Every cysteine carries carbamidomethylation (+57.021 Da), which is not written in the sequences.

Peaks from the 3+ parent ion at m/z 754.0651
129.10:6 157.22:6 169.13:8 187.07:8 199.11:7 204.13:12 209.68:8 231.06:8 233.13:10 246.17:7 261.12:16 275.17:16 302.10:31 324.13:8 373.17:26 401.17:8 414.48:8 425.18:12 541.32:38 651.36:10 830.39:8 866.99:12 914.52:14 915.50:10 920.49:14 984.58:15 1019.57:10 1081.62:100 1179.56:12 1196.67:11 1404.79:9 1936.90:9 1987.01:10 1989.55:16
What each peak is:
* 204.13 = y2
* 275.17 = y3
* 984.58 = y10
* 1081.62 = y11
* 541.32 = y11 2+
* 1196.67 = y12
* 187.07 = b2
* 302.10 = b3
* 401.17 = b4
* 1179.56 = b11
* 129.10 = y1-H2O
* 373.17 = a4
* 231.06 = int(N[+0.9840]D)
* 324.13 = int(HAD)
* 425.18 = int(THAD)
Proposed sequence: AN[+0.9840]DVQLLTHADPPDLLSIAAGK
Certainty: 0.90
Modifications: deamidation on N2
Chemical formula: C99H162N26O34
Theoretical neutral mass: 2259.1747 Da
Precursor error: -0.5 ppm
Share of listed intensity explained: 62%
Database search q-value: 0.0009
Source protein: GCS light chain (LOC113494198, A0A7E5VIQ1)
Taxon: Trichoplusia ni
Neutral mass: 2259.173 Da
Residues the ladder does not order: A1-N2, Q5-A10, P13-A19, G21-K22

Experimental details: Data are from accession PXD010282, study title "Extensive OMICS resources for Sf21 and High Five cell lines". Species listed for the study: Spodoptera frugiperda and Trichoplusia ni. Recorded for this sample: strain: High Five; material: cells; extract: tryptic peptides, high pH reversed-phase prefractionated; method: MaxQuant Andromeda peak list, HCD FTMS. The proteins were cleaved with trypsin. Note that fragments of known charge are reported as if singly charged.